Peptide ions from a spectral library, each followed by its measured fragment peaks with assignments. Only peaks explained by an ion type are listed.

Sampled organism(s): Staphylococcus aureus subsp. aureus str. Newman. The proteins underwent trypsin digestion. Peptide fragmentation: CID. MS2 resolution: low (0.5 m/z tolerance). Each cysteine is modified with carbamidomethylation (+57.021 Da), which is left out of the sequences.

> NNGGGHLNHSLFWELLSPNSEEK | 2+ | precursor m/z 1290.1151
```text
790.45 = 969 "y7"
903.62 = 430 "y8"
1016.69 = 663 "y9"
1101.77 = 295 "b11"
1119.44 = 391 "y19 2+"
1145.72 = 440 "y10"
1153.03 = 293 "b21 2+"
1176.36 = 877 "y21 2+"
1208.36 = 352 "b22-H2O 2+"
1231.80 = 366 "b12-NH3"
1248.81 = 588 "b12"
1331.80 = 522 "y11"
1332.74 = 274 "y11 isotope"
1434.80 = 535 "b13"
1478.91 = 567 "y12"
1479.81 = 304 "y12 isotope"
1563.92 = 848 "b14"
1564.86 = 399 "b14 isotope"
1676.94 = 440 "b15"
1677.96 = 452 "b15 isotope"
1773.00 = 520 "b16-NH3"
1773.84 = 371 "b16-NH3 isotope"
1790.04 = 788 "b16"
1791.10 = 1000 "b16 isotope"
1816.07 = 277 "y15"
1817.15 = 270 "y15 isotope"
```
Chance of being right: 0.99